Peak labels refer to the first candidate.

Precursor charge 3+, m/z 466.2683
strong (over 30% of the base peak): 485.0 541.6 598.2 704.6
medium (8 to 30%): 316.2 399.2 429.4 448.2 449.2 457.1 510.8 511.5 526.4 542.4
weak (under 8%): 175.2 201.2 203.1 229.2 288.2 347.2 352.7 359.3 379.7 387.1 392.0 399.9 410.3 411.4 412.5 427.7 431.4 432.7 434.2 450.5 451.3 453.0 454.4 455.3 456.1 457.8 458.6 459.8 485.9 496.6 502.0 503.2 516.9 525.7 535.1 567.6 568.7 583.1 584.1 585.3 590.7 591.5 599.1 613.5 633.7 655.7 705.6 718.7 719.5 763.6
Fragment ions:
- 541.6: y10^2
- 399.2: y11^3 +I
- 203.1: b2 +SD
- 316.2: b3 +I
- 429.4: b4 +L
- 457.1: b9^2
- 448.2: b9-18^2 or b9-17^2
- 485.0: y4 or y9^2
- 598.2: y5 or y11^2
Ranking: {"SDILDAALLRPGR": "near certain"}
Modified residues: none | Chemical formula: C60H105N19O19 | Calculated monoisotopic mass: 1395.7834 Da | Intensity explained: 51% | Neutral mass: 1395.783 Da

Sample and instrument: The sample was prepared from Selaginella moellendorffii. Conditions of this sample: run type: fraction series; material: green tissue; extract: native protein extract, size exclusion chromatography; fraction: SEC fraction 04. Digestion protease: trypsin. Acquisition instrument: Orbitrap Fusion Lumos. MS2 resolution: low (0.5 m/z tolerance).